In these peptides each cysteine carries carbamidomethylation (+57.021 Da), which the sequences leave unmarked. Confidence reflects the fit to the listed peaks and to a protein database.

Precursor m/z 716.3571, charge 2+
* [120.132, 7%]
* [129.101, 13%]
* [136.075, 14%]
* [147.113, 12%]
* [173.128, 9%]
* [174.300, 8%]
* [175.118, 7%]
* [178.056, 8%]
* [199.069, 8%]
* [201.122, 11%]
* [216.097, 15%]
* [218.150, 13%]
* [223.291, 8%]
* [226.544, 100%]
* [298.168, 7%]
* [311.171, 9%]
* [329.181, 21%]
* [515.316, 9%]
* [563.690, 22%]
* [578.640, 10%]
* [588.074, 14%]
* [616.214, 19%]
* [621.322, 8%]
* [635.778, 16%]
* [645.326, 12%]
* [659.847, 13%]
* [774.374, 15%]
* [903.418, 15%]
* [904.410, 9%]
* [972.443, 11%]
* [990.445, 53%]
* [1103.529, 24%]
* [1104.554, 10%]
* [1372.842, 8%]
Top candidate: LSQLSEENNAQAK (0.99)
Modifications: none | Calculated mass: 1430.7001 Da | Matched intensity: 41%
Ions assigned:
129.101,y1-H2O+
147.113,y1+
173.128,a2+
201.122,b2+
218.150,y2+
311.171,b3-H2O+
329.181,b3+
645.326,y6+
774.374,y7+
903.418,y8+
972.443,y9-H2O+
990.445,y9+
1103.529,y10+

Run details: Source species: Fervidobacterium changbaicum. Experimental condition: strain: CBS-1; genome: CP026721. Digestion: trypsin. The peptides were measured on Orbitrap Exploris 480.